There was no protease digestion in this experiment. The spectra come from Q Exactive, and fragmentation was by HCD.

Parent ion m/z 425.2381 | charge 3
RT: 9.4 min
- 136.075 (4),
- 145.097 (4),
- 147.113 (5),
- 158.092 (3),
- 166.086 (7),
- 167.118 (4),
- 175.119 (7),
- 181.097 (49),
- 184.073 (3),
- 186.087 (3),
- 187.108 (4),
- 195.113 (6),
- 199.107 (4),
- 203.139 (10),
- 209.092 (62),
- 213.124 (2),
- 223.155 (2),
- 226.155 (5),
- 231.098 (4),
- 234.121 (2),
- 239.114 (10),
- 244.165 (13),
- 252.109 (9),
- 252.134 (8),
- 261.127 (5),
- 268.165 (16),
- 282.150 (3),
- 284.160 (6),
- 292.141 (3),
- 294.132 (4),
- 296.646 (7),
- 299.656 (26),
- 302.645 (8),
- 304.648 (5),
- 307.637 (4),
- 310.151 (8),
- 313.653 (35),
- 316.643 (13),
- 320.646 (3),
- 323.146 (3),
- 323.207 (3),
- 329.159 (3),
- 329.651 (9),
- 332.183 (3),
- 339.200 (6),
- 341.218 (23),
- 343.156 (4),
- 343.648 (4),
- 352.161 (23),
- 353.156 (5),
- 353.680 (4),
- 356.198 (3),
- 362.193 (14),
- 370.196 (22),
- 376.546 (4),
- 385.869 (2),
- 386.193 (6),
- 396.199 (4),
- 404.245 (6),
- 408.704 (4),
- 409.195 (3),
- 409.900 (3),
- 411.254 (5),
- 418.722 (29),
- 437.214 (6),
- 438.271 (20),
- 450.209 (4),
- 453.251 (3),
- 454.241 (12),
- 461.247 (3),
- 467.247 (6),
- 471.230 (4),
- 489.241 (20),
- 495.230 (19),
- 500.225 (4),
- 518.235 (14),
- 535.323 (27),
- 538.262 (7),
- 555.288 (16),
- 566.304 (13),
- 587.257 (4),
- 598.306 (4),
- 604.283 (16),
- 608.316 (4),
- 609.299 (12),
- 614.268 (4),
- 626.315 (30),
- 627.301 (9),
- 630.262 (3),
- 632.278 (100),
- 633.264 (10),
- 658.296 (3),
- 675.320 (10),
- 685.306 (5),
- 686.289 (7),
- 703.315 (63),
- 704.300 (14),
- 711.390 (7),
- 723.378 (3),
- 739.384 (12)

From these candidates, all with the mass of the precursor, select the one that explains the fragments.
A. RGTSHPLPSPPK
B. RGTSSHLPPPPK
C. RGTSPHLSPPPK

Candidate B, RGTSSHLPPPPK.

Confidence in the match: near certain, 99%
Ions assigned: 313.653 b6++, 418.722 b8++, 535.323 y5, 341.218 y3, 370.196 b7++, 489.241 b5, 438.271 y4, 268.165 y5++, 244.165 y2, 739.384 b7, 711.390 a7, 467.247 b9++, 147.113 y1, 304.648 b6-H2O++, 226.155 y2-H2O, 471.230 b5-H2O, 461.247 a5, 323.207 y3-H2O, 158.092 b3++